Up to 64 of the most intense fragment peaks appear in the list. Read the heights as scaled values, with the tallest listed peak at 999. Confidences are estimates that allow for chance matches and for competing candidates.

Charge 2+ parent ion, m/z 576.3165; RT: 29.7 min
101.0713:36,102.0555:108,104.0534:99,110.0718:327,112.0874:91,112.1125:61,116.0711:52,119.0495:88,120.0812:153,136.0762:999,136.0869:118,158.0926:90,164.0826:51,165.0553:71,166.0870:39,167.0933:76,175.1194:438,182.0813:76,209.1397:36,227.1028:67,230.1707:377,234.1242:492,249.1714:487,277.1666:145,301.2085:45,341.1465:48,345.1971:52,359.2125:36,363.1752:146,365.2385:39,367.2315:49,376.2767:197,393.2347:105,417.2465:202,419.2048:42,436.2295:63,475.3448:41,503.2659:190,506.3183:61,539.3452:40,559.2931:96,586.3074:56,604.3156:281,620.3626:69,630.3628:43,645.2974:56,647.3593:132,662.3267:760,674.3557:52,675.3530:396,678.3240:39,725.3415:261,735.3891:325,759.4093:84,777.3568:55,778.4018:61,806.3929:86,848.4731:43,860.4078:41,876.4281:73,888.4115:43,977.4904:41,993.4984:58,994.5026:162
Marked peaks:
y1 +R: 175.12
y3 +LE: 417.25
b1 +(tmt)-Y: 393.23
b2 +L: 506.32
b3 +N: 620.36
b4 +D: 735.39
b5 +L: 848.47
y1-17: 158.09
a1: 365.24
imm E: 102.06
imm R-17: 112.09
imm Y: 136.08
whole tag: 230.17
Candidate: (tmt)-YLNDLER [0.98]
Mods: a TMT 6/10/11-plex tag on the N-terminus | Error: -0.1 ppm | Explained intensity: 32% | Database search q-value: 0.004 | Precursor neutral mass: 1150.618 Da | Specificity: one end was not made by the enzyme

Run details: Sample organism: Homo sapiens. Sample details: run type: fraction series; material: synovial tissue; mixed groups: rheumatoid arthritis pools and osteoarthritis pools; extract: high pH reversed-phase peptide fraction. The sample was digested using trypsin. MS/MS on Q Exactive, fragmentation by HCD.